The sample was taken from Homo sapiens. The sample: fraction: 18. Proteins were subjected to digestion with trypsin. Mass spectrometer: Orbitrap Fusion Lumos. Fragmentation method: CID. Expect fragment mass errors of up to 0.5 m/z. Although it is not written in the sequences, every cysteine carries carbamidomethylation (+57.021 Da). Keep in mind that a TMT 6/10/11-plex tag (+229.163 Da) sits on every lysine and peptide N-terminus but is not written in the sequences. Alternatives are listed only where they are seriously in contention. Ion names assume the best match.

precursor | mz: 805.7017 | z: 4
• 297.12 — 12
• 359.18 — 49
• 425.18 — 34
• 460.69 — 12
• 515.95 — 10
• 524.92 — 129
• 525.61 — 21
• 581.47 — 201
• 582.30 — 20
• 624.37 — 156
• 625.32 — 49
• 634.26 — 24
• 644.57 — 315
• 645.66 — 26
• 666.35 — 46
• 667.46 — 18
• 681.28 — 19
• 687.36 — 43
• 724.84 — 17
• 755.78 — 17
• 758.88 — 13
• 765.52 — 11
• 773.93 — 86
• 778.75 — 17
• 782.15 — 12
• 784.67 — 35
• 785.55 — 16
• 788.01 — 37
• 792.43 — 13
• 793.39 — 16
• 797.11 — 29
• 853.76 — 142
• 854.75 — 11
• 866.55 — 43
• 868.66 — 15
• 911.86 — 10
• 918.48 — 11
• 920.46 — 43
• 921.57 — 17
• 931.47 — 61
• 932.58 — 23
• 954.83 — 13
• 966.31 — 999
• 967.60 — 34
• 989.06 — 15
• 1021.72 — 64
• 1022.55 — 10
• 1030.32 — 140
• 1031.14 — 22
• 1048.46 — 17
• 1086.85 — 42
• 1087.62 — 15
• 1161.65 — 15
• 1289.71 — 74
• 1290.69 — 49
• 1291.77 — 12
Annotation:
b1	359.18
b8++	524.92
b9++	581.47
b4	624.37
b4 M+1	625.32
y16+++	644.57
y17+++	687.36
y14++	853.76
b7	920.46
b7 M+1	921.57
y16++	966.31
y17++	1030.32
y18++	1086.85
b10	1289.71
b10 M+1	1290.69
ID: EPPAPAQQLQPQPVAVQGPEPARVEK [0.90]
PTMs: only the fixed ones; Molecular formula: C138[13C]8H237N37[15N]2O42; Calculated mass: 3218.7817 Da; Mass error: -1.3 ppm; Backbone bonds with an ion: 7 of 25; Source protein: Putative divalent cation/proton antiporter TMEM165 (TMEM165, Q9HC07); Measured neutral mass: 3218.778 Da; Residues the ladder does not order: P2-A4, P5-Q7, P11-Q12, P13-K26